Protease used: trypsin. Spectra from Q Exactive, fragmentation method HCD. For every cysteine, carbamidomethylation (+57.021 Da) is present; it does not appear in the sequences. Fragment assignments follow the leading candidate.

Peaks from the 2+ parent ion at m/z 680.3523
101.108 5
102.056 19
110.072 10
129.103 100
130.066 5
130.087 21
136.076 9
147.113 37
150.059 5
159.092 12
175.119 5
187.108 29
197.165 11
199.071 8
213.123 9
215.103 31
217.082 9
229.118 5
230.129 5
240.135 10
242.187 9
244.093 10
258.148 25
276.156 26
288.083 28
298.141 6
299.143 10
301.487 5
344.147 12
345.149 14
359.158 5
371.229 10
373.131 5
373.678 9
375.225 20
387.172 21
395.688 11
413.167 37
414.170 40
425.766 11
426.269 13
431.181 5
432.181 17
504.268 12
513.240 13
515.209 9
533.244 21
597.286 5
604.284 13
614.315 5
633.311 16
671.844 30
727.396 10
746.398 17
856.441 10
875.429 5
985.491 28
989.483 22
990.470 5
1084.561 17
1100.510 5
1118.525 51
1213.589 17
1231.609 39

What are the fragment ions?
147.113 y1, 276.156 y2, 375.225 y3, 504.268 y4, 633.311 y5, 746.398 y6, 875.429 y7, 989.483 y8, 1118.525 y9, 1231.609 y10, 242.187 b2, 371.229 b3, 614.315 b5, 727.396 b6, 856.441 b7, 985.491 b8, 1084.561 b9, 1213.589 b10, 129.103 y1-H2O, 130.087 y1-NH3, 258.148 y2-H2O, 1100.510 y9-H2O, 597.286 b5-NH3, 101.108 a1, 671.844 prec-NH3(2+), 229.118 internal-EV, 244.093 internal-EN, 102.056 immonium E

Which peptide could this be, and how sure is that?
* KLENEIEEVEK 0.99

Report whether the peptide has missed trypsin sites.
1; cleavage was missed after K1.

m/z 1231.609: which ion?
m/z 1231.609 represents y10, namely the last 10 residues (LENEIEEVEK), charge 1+.

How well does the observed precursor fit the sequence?
Error in ppm: -2.1 (calculated m/z 680.3537).